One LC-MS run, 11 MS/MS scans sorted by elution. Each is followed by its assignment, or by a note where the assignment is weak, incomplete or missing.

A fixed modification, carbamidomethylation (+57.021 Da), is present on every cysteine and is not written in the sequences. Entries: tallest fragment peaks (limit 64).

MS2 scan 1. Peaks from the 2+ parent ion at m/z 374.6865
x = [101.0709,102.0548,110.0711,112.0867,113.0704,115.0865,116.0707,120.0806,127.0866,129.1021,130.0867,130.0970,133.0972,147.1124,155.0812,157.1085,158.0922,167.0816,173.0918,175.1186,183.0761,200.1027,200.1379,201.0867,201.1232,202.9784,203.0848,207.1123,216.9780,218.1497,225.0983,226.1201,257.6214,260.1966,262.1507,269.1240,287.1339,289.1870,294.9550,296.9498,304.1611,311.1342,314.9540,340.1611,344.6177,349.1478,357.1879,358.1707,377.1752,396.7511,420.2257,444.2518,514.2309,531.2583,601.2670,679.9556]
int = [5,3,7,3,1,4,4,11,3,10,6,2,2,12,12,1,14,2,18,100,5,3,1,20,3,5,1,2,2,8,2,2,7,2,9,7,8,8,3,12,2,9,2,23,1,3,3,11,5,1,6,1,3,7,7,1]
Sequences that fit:
* EAQMAAK [0.85]
Calculated monoisotopic mass: 747.3585 Da
Neutral mass: 747.358 Da
Order taken from the database: E1-A2
Ion assignments: 101.0709 imm(Q); 102.0548 a(1); 129.1021 y(1)-H2O; 130.0867 y(1)-NH3; 147.1124 y(1); 173.0918 a(2); 183.0761 b(2)-H2O; 200.1379 y(2)-H2O; 201.0867 b(2); 201.1232 y(2)-NH3; 218.1497 y(2); 289.1870 y(3); 311.1342 b(3)-H2O; 420.2257 y(4); 531.2583 y(5)-NH3

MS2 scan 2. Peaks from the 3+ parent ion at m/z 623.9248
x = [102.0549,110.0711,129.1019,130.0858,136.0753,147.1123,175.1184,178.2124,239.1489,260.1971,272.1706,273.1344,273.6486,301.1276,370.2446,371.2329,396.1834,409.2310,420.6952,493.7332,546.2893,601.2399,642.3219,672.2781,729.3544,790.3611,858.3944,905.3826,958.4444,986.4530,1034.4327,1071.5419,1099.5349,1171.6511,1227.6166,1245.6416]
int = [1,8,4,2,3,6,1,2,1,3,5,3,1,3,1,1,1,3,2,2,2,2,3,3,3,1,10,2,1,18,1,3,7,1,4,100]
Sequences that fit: unidentified
Neutral mass: 1868.753 Da

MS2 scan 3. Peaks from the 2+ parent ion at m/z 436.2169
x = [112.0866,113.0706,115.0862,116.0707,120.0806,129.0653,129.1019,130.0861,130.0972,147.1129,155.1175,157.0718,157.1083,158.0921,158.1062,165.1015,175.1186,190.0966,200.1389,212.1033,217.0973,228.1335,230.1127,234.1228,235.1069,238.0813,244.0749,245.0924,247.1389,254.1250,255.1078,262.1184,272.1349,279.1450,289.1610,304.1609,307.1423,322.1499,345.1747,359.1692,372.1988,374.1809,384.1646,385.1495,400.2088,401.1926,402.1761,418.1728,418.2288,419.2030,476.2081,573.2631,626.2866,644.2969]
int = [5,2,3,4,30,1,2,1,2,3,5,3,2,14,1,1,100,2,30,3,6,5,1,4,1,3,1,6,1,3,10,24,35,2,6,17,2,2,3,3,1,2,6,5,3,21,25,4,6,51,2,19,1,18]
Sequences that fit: unidentified
Neutral mass: 870.419 Da

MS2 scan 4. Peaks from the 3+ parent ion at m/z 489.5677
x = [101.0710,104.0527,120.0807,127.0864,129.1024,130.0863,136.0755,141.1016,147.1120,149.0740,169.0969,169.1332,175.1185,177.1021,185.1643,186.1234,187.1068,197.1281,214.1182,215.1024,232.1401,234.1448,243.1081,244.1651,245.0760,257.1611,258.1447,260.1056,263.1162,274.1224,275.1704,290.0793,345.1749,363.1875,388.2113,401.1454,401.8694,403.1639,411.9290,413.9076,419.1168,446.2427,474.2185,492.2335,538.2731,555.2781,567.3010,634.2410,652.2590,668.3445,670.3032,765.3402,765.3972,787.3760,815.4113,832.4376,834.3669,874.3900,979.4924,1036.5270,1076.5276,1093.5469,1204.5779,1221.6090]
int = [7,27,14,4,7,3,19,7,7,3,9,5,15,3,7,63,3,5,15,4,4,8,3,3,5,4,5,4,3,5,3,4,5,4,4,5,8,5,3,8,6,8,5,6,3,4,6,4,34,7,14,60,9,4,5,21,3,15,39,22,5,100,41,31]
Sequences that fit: unidentified
Neutral mass: 1465.681 Da

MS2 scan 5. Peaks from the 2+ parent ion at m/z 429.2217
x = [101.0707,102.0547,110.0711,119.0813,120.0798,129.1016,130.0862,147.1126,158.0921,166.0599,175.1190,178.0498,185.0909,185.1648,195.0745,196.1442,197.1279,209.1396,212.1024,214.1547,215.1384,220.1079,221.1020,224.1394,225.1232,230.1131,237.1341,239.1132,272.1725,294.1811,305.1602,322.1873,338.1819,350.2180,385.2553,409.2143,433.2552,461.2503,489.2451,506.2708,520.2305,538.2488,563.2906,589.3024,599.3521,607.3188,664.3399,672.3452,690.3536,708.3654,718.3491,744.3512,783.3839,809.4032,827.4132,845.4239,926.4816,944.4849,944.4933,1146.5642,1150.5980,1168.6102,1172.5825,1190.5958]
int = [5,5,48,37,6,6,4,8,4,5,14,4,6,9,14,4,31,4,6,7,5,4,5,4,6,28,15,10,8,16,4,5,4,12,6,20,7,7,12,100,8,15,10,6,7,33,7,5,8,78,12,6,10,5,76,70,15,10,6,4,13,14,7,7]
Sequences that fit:
* EEDVIPR [0.45]
Neutral mass: 856.429 Da
Ion assignments: 102.0547 a(1); 158.0921 y(1)-NH3; 175.1190 y(1); 272.1725 y(2); 385.2553 y(3); 599.3521 y(5)

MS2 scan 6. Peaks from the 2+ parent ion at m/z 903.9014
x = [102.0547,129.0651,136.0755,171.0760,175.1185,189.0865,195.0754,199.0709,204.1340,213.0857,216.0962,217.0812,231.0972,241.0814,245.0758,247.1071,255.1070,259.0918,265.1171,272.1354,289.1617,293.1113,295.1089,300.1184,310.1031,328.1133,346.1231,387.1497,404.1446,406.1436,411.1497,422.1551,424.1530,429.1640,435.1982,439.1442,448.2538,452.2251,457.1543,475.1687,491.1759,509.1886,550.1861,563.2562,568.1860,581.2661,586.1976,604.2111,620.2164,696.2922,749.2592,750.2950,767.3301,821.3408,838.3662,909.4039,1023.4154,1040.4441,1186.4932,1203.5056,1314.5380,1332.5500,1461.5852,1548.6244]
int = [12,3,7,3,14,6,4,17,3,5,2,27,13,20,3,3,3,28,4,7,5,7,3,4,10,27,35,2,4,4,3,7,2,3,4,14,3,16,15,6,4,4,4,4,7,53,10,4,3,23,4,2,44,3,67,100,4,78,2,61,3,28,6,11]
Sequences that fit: not identified
Neutral mass: 1805.788 Da
Seems to contain ions of: EESEEYMAAADEYNR/2 at m/z 903.86, with 175.1185 y(1); 259.0918 b(2); 289.1617 y(2); 346.1231 b(3); 452.2251 y(3); 475.1687 b(4); 581.2661 y(4); 604.2111 b(5); 696.2922 y(5); 767.3301 y(6); 838.3662 y(7); 909.4039 y(8); 1040.4441 y(9); 1203.5056 y(10); 1332.5500 y(11); 1548.6244 y(13)

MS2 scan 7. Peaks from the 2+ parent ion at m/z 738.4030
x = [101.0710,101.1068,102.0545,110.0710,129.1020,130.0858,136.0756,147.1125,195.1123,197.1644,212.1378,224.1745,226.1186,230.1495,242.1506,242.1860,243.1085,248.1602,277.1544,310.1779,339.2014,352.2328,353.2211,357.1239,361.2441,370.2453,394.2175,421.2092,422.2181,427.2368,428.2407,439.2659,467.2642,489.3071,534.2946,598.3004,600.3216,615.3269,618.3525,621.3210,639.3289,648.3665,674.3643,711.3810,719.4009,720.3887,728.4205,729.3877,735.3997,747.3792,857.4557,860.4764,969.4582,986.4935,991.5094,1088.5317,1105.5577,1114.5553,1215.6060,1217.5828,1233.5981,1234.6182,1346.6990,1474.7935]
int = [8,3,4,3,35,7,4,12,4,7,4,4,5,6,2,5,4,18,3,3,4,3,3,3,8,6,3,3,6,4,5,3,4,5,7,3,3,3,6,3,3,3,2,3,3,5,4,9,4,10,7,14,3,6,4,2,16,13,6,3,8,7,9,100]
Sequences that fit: no peptide assigned
Neutral mass: 1474.791 Da

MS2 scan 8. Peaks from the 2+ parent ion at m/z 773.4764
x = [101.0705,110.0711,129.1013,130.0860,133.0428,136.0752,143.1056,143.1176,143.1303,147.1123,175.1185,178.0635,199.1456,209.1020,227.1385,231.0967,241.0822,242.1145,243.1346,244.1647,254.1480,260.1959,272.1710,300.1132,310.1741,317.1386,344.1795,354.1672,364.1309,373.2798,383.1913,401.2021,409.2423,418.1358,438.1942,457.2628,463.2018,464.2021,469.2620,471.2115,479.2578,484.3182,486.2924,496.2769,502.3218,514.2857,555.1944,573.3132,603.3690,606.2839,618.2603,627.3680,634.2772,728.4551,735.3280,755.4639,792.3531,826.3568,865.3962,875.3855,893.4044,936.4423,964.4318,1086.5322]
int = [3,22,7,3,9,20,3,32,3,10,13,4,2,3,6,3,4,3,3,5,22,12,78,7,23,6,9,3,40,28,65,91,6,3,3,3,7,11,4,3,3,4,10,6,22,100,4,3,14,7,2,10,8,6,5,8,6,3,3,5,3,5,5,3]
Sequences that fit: no reliable match
Neutral mass: 1544.938 Da

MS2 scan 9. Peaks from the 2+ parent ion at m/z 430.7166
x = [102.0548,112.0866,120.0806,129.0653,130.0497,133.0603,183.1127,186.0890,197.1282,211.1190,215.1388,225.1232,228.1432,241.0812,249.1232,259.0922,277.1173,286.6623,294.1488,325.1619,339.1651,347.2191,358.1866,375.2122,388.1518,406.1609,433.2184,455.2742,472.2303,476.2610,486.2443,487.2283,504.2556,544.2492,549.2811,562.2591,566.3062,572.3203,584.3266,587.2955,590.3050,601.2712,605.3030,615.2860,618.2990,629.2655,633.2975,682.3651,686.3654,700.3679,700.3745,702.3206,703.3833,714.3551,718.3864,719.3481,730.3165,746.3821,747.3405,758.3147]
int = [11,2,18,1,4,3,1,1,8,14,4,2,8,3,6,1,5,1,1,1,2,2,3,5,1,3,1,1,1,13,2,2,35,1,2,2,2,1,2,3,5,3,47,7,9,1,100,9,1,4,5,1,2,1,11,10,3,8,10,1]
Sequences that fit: no reliable match
Neutral mass: 859.419 Da

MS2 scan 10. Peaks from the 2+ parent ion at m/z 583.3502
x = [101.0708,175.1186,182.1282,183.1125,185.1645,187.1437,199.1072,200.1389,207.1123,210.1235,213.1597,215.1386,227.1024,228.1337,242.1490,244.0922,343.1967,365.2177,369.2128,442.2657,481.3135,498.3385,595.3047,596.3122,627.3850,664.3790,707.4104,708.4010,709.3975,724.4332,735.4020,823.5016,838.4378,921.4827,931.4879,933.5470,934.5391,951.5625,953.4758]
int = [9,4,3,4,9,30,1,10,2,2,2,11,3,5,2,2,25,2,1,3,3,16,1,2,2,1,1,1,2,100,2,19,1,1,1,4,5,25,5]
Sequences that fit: unidentified
Neutral mass: 1164.686 Da

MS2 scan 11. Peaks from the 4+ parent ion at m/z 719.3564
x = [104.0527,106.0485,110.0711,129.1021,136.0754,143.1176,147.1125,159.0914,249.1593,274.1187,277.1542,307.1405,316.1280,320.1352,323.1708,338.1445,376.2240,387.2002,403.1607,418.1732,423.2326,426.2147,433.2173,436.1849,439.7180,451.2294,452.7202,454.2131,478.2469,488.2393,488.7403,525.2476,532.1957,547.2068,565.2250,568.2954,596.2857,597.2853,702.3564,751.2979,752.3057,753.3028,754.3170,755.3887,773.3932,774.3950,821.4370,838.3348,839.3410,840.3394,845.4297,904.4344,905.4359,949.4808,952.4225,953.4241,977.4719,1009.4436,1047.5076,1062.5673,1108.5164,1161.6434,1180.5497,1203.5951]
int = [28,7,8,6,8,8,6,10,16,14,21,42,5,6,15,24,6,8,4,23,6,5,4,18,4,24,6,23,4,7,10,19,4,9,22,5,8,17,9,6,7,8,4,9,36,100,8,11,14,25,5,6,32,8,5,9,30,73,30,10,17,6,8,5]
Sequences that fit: no confident match
Neutral mass: 2873.396 Da

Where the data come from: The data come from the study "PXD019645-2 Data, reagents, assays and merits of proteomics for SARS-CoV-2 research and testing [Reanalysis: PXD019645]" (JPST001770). The sample was digested using trypsin. Mass spectrometer used: Orbitrap Fusion Lumos.